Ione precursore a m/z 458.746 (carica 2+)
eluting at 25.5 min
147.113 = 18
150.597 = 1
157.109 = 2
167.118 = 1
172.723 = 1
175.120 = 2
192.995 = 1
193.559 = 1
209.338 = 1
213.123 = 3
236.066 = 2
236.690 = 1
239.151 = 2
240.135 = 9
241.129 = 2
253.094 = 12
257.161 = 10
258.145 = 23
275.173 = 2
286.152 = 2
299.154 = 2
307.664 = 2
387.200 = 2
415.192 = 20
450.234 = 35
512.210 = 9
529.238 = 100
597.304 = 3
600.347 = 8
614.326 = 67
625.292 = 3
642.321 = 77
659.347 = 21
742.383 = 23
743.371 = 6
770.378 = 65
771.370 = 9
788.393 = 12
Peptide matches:
* REENLQK, probability 0.98
Formula: C37H65N13O14
Monoisotopic mass: 915.4774 Da
Stretches of unproven order: R1-E2
Peaks accounted for: 147.113 y1 +K | 275.173 y2 +Q | 286.152 b2 +RE | 415.192 b3 +E | 529.238 b4 +N | 642.321 b5 +L | 770.378 b6 +Q | 257.161 y2-H2O | 258.145 y2-NH3 | 307.664 y5-NH3 2+ | 512.210 b4-NH3 | 625.292 b5-NH3 | 387.200 a3 | 614.326 a5 | 742.383 a6 | 450.234 precursor-NH3 2+

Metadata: Species sampled: Arabidopsis thaliana. Digestion of the proteins employed trypsin.